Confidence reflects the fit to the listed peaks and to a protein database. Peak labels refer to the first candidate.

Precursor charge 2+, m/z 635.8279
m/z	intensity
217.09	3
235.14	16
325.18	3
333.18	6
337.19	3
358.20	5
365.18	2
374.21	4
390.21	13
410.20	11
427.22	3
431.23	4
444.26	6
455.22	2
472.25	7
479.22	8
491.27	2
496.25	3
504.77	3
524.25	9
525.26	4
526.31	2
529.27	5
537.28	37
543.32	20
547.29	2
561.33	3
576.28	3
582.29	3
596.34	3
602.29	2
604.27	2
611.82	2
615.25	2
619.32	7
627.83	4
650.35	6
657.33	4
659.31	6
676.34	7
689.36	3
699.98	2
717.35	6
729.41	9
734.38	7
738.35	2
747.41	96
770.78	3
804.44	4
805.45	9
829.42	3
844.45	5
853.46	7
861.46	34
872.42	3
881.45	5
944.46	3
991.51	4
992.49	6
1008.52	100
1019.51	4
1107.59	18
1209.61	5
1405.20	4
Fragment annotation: 333.18 [y(2) +KW], 390.21 [y(3) +G], 537.28 [y(4) +F], 650.35 [y(5) +I], 747.41 [y(6) +P], 374.21 [y(6)(2+)], 861.46 [y(7) +N], 431.23 [y(7)(2+)], 1008.52 [y(8) +F], 504.77 [y(8)(2+)], 1107.59 [y(9) +V], 410.20 [b(3) +YVF], 524.25 [b(4) +N], 734.38 [b(6) +PI], 881.45 [b(7) +F], 991.51 [y(8)-17], 496.25 [y(8)-17(2+)], 604.27 [b(5)-17], 717.35 [b(6)-17], 525.26 [b(9)-17(2+)], 235.14 [a(2)], 853.46 [a(7)], 325.18 [int NPI], 472.25 [int FNPI], 543.32 [int PIFGK]
Assignment: YVFNPIFGKW
Confidence: firm
Elemental formula: C66H87N13O13; Theoretical neutral mass: 1269.6546 Da; Backbone bonds with an ion: 8 of 9; Taxon: Homo sapiens; Observed mass: 1269.641 Da

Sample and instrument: This one is from Homo sapiens. Recorded for this sample: material: pleural effusion cells; clinical group: epithelioid malignant pleural mesothelioma; extract: HLA class I peptides (W6/32 immunoprecipitation). Proteolytic digestion was not part of the sample preparation. The instrument used was Bruker Daltonics timsTOF series.